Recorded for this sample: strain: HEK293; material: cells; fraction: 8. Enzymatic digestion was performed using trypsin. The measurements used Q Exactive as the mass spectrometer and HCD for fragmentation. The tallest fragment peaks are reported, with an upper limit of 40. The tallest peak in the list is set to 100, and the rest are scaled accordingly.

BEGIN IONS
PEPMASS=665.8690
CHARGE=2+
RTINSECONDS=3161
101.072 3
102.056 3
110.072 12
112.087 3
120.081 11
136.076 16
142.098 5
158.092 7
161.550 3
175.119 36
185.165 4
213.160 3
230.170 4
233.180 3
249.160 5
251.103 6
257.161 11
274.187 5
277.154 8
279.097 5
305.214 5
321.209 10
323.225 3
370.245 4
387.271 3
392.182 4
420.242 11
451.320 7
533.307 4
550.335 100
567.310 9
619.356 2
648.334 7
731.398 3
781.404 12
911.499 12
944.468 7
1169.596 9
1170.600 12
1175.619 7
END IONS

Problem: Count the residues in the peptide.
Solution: It contains 8 residues.

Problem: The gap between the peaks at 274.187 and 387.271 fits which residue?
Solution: The gap comes to 113.084. The residue that fits is leucine or isoleucine (L/I), residue mass 113.084.

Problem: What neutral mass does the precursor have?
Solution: Mass (neutral) 1329.723 Da, computed as (m/z − 1.00728) × 2.

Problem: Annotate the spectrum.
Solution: 175.119 y1, 274.187 y2, 387.271 y3, 550.335 y4, 911.499 y7, 420.242 b1, 567.310 b2, 781.404 b4, 944.468 b5, 158.092 y1-17, 257.161 y2-17, 370.245 y3-17, 533.307 y4-17, 648.334 y5-17, 185.165 int(LV-28), 213.160 int(LV), 249.160 int(YL-28), 251.103 int(N[+0.9840]Y-28), 277.154 int(YL), 279.097 int(N[+0.9840]Y), 392.182 int(N[+0.9840]YL), 112.087 immonium R-17, 120.081 immonium F, 136.076 immonium Y, 305.214 whole tag

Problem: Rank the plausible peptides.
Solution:
1. [+304.2071]-DFVN[+0.9840]YLVR [very high]

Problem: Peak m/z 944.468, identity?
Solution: It is b5 at m/z 944.468: the first 5 residues (DFVNY), charge 1+.

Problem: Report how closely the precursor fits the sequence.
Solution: The calculated m/z is 665.8699, so the error is -1.4 ppm.

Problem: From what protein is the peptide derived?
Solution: ATP-dependent RNA helicase A (DHX9, Q08211), residues 64 to 71.

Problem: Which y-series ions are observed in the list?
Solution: y1, y2, y3, y4 and y7.